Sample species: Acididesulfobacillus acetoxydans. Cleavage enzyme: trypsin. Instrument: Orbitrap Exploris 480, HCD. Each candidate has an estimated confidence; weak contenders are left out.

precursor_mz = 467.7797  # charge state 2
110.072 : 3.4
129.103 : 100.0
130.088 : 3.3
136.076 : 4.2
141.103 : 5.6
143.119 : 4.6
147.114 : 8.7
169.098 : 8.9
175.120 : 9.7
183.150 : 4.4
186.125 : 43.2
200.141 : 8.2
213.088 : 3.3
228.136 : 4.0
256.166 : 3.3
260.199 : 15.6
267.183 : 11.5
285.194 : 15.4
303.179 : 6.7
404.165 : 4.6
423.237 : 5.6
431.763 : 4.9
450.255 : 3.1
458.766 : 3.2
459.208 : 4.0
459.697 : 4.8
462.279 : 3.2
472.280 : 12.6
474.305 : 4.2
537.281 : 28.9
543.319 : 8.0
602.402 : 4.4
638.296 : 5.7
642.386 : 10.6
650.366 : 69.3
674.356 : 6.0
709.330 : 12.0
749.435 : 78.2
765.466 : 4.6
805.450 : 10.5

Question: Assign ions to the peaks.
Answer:
175.120: y1
423.237: y3
537.281: y4
650.366: y5
749.435: y6
186.125: b2
285.194: b3
169.098: b2-NH3
267.183: b3-H2O
200.141: internal IN-CO
228.136: internal IN

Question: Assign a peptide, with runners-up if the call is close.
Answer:
1. GKVINTFR, probability 99%